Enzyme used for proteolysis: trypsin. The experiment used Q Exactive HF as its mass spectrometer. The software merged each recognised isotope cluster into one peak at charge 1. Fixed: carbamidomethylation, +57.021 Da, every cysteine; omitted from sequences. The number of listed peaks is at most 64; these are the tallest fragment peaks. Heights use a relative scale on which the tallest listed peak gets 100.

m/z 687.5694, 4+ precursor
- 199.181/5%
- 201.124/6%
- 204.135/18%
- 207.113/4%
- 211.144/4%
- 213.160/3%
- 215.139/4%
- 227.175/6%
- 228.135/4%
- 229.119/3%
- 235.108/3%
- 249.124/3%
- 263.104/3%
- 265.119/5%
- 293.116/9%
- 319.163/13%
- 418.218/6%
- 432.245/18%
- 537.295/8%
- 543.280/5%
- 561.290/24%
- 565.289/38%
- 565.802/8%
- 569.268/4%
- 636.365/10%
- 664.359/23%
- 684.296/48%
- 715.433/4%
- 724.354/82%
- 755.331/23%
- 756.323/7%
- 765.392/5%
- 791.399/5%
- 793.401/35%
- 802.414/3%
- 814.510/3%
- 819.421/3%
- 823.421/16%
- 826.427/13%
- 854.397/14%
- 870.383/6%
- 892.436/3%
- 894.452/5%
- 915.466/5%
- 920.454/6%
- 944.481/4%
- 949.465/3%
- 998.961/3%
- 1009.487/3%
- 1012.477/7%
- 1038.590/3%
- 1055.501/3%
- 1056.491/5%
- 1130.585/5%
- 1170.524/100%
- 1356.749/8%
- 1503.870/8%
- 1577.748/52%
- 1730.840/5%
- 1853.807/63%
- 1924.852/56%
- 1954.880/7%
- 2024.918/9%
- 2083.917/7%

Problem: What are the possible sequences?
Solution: RGFGFVEFDDPRDAEDAVYELDGK (almost certain)

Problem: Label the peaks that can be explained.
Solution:
| m/z | ion |
|---|---|
| 204.135 | y2 |
| 319.163 | y3 |
| 432.245 | y4 |
| 561.290 | y5 |
| 724.354 | y6 |
| 823.421 | y7 |
| 894.452 | y8 |
| 1009.487 | y9 |
| 1577.748 | y14 |
| 1954.880 | y17 |
| 2083.917 | y18 |
| 418.218 | b4 |
| 565.289 | b5 |
| 664.359 | b6 |
| 793.401 | b7 |
| 1055.501 | b9 |
| 1170.524 | b10 |
| 1853.807 | b16 |
| 1924.852 | b17 |
| 543.280 | y5-H2O |
| 537.295 | a5 |
| 636.365 | a6 |
| 201.124 | int(VE-CO) |
| 229.119 | int(VE) |
| 235.108 | int(FD-CO) |
| 263.104 | int(FD) |
| 265.119 | int(YE-CO) |
| 293.116 | int(YE) |
| 569.268 | int(PRDAE) |
| 684.296 | int(PRDAED) |

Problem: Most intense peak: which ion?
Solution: Assignment for m/z 1170.524: b10, i.e. the first 10 residues (RGFGFVEFDD), charge 1+.

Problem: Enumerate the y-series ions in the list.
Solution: y2, y3, y4, y5, y6, y7, y8, y9, y14, y17 and y18.